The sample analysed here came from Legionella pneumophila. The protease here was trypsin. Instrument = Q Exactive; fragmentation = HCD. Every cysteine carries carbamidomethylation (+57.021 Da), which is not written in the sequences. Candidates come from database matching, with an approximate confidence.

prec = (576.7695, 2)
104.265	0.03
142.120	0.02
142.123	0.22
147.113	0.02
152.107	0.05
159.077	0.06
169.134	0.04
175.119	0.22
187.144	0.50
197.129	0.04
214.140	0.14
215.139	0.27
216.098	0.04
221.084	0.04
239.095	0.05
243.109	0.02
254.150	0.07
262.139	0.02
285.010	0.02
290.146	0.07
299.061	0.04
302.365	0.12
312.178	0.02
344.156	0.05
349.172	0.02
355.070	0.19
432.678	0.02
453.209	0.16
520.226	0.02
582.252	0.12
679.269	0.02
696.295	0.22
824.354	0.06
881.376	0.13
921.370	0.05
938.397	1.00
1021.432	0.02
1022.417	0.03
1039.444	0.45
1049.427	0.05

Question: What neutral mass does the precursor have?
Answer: By the relation M = (m/z − 1.00728) × 2, M is 1151.524 Da.

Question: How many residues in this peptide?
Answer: Residue count: 10.

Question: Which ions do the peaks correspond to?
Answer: y1+ (175.12), y2+ (290.15), y3+ (453.21), y4+ (582.25), y5+ (696.30), y6+ (824.35), y7+ (881.38), y8+ (938.40), y9+ (1039.44), y9++ (520.23), b2+ (215.14), y5-NH3+ (679.27), y7-NH3++ (432.68), y8-NH3+ (921.37), y9-H2O+ (1021.43), y9-NH3+ (1022.42), b2-H2O+ (197.13), b3-H2O+ (254.15), a2+ (187.14), internal TG (159.08), internal TGG (216.10), internal QN (243.11), internal TGGQ (344.16)

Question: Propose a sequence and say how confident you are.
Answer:
1. ITGGQNEYDR 0.99

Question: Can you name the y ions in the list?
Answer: y1, y2, y3, y4, y5, y6, y7, y8 and y9.

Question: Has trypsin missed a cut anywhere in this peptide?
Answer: Count: 0.